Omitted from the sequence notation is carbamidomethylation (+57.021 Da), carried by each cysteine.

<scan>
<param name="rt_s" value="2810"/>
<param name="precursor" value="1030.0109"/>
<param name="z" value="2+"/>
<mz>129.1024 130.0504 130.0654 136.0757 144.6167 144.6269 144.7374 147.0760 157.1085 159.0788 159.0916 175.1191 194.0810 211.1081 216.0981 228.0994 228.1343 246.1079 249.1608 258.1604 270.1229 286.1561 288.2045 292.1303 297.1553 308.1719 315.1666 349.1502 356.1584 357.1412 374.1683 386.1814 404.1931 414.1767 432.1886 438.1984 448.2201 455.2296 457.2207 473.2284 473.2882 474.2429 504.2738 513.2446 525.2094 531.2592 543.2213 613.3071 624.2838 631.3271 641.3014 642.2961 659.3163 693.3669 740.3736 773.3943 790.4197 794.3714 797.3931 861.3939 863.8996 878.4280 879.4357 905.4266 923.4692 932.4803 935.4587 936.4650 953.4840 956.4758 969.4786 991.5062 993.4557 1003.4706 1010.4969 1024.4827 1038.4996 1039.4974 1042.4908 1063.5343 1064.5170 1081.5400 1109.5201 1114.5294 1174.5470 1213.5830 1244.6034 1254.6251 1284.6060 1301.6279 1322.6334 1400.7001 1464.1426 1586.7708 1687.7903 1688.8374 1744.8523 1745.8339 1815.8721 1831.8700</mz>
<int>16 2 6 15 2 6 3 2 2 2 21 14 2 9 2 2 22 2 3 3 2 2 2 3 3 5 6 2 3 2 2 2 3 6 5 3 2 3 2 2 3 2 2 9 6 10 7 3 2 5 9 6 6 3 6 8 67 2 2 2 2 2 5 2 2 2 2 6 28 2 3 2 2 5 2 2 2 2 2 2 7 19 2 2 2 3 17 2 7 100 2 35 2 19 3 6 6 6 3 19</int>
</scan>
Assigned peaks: y1 at 147.0760, y4 at 473.2882, y6 at 693.3669, y7 at 790.4197, y8 at 953.4840, y9 at 1081.5400, y10 at 1244.6034, y11 at 1301.6279, y12 at 1400.7001, y13 at 1586.7708, y15 at 1744.8523, y16 at 1831.8700, b2 at 228.1343, b3 at 315.1666, b5 at 473.2284, b6 at 659.3163, y1-NH3 at 130.0504, y7-NH3 at 773.3943, y8-NH3 at 936.4650, y9-NH3 at 1064.5170, y11-NH3 at 1284.6060, b2-NH3 at 211.1081, b3-H2O at 297.1553, b5-H2O at 455.2296, b6-H2O at 641.3014, b6-NH3 at 642.2961, b7-H2O at 740.3736, b8-H2O at 797.3931, QS internal at 216.0981, SGT-H2O internal at 228.0994, SGT internal at 246.1079, WV-CO internal at 258.1604, WV internal at 286.1561, YQ internal at 292.1303, GYQ internal at 349.1502, QSGT internal at 374.1683, SGTW internal at 432.1886, VGYQ internal at 448.2201, PGYR internal at 474.2429, Y immonium at 136.0757, W immonium at 159.0916
Candidate sequences:
1. VQSGTWVGYQYPGYRGLQ (secure, 99%)
Modifications: none; Chemical formula: C95H135N25O27; Calculated monoisotopic mass: 2057.9959 Da; Explained intensity: 69%; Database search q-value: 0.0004; From protein: Beta-crystallin B2 (CRYBB2, P43320); Position in protein: 146-163; Species: Homo sapiens; Observed mass: 2058.007 Da; Termini: one end was not made by the enzyme

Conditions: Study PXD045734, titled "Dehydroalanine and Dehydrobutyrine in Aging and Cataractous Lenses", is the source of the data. Sample species: Homo sapiens. Proteolysis: trypsin. Data were collected with HCD fragmentation on Q Exactive.